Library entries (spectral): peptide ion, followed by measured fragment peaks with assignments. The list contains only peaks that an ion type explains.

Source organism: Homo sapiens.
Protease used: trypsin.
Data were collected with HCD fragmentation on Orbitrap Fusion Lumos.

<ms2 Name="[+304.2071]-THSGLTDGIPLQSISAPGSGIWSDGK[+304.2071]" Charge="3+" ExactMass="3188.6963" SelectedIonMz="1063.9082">
<mz>183.149 211.144 339.202 412.219 426.234 442.251 451.320 508.341 508.770 528.275 537.281 543.320 584.817 593.823 623.368 626.350 642.348 645.344 654.349 687.374 698.890 710.400 762.921 772.465 797.429 800.459 806.438 853.976 896.480 901.506 1009.562 1016.534 1066.586 1073.554 1153.618 1158.642 1168.628 1186.638 1210.640 1289.680 1307.692 1378.729 1396.781 1465.762</mz>
<intensity>79 35 217 62 99 31 41 261 69 106 433 55 40 320 109 33 63 28 259 34 68 229 45 28 75 94 78 40 318 37 44 200 65 294 66 270 45 1000 68 62 680 79 36 123</intensity>
<ion>"internal IP-28" "internal IP" "internal PLQ" "internal PGSGI" "internal PLQS" "b6-18^2" "y1" "y2" "b7^2" "b8-18^2" "b8^2" "b2" "b9-18^2" "b9^2" "y3" "internal PLQSIS" "b10^2" "y10-18^2" "y10^2" "b4" "b11^2" "y4" "b12^2" "a5" "b13-18^2" "b5" "b13^2" "b14-18^2" "y5" "b6" "y6" "b7" "y7" "b8" "y8" "a9" "b9-18" "b9" "y9" "y10-18" "y10" "y11" "b11" "y12"</ion>
</ms2>
Conf.: 0.99

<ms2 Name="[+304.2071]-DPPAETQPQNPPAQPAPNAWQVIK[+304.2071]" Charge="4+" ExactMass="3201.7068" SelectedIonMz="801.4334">
<mz>159.091 212.102 226.118 230.113 266.150 283.140 297.155 315.145 340.161 394.208 395.192 420.241 451.229 451.320 517.294 562.298 564.404 597.278 624.298 630.375 663.473 685.384 774.505 791.531 814.427 911.021 915.474 977.611 1015.537 1025.522 1043.533 1259.744 1268.644 1382.688 1427.834</mz>
<intensity>280 178 208 78 67 258 81 92 369 320 87 625 85 676 194 195 1000 121 199 96 541 257 112 260 308 369 144 117 96 151 838 146 71 216 96</intensity>
<ion>"immonium W" "internal NP" "internal QP" "internal TQ" "internal PPA" "internal APN" "internal PAQ" "internal WQ" "internal PQN" "internal PPAQ" "internal PPAE" "b1" "internal PAPNA" "y1" "b2" "internal PPAQPA" "y2" "internal PNAWQ" "internal PPAETQ" "y8^2" "y3" "b4" "y4-17" "y4" "b5" "y14^2" "b6" "y5" "a7" "b7-18" "b7" "y8" "b9" "b10" "y10"</ion>
</ms2>
Conf.: 0.99

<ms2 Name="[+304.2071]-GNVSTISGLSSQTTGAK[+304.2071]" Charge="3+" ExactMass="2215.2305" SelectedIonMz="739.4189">
<mz>216.097 240.134 258.145 305.214 345.176 451.320 476.279 522.357 547.352 575.347 579.378 644.368 662.379 680.426 745.416 763.426 781.474 848.516 858.500 876.510 891.521 892.507 909.531 945.532 963.542 996.562 1002.553 1020.564 1083.595 1105.653 1133.647 1220.680 1289.702</mz>
<intensity>64 62 68 86 69 813 249 351 85 362 1000 130 321 794 513 753 602 73 198 470 50 76 101 50 275 126 165 511 141 76 265 112 59</intensity>
<ion>"internal SQ" "internal ISG-18" "internal ISG" "tag ion" "internal SGLS" "y1" "b2" "y2" "a3" "b3" "y3" "b4-18" "b4" "y4" "b5-18" "b5" "y5" "a6" "b6-18" "b6" "y6-18" "y6-17" "y6" "b7-18" "b7" "y7" "b8-18" "b8" "y8" "a9" "b9" "b10" "b11-18"</ion>
</ms2>
Conf.: 0.99

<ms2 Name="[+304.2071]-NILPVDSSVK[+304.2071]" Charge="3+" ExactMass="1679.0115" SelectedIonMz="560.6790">
<mz>157.061 169.133 175.071 197.128 203.066 275.698 305.214 312.155 399.187 419.258 451.320 504.347 509.299 518.304 532.342 550.389 617.431 619.410 637.420 645.425 706.442 724.452 742.479 813.552 821.468 839.479 841.546 938.547 956.573 1017.589 1035.599 1112.625</mz>
<intensity>13 203 11 53 11 13 29 303 35 308 671 131 12 23 873 255 66 12 136 1000 16 121 11 13 33 194 52 41 41 24 75 53</intensity>
<ion>"internal SS-18" "internal PV-28" "internal SS" "internal PV" "internal DS" "y2^2" "tag ion" "internal PVD" "internal PVDS" "b1" "y1" "a2" "y7-18^2" "y7^2" "b2" "y2" "a3" "y3-18" "y3" "b3" "y4-18" "y4" "b4" "a5" "y5-18" "y5" "b5" "y6" "b6" "y7-18" "y7" "b8-18"</ion>
</ms2>
Conf.: 0.99